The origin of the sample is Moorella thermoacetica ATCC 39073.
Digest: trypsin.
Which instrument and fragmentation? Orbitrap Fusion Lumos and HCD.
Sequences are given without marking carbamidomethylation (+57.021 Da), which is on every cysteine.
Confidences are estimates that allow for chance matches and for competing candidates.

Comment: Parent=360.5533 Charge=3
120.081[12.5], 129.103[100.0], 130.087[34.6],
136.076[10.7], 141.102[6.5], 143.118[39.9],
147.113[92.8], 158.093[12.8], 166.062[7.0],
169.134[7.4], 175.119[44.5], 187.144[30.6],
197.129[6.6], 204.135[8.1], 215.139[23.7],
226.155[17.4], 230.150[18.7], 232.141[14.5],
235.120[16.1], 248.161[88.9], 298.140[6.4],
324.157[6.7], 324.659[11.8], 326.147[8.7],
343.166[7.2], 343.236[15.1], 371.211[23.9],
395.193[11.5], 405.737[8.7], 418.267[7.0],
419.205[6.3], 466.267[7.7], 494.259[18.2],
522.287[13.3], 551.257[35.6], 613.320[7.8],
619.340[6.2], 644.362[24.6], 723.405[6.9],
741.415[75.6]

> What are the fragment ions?
129.103 -> y1-18, 130.087 -> y1-17, 147.113 -> y1, 226.155 -> PK internal, 230.150 -> y2-18, 248.161 -> y2, 298.140 -> PEA internal, 324.157 -> PPE internal, 371.211 -> y7^2+, 395.193 -> PPEA internal, 418.267 -> y4, 494.259 -> PPEAV internal, 644.362 -> y6, 723.405 -> y7-18, 741.415 -> y7

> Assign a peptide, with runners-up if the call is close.
IPKPPEAVTK [very strong]

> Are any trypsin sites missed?
No site was missed.

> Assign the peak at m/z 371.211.
At m/z 371.211 the ion is y7^2+, which denotes the last 7 residues (PPEAVTK), charge 2+.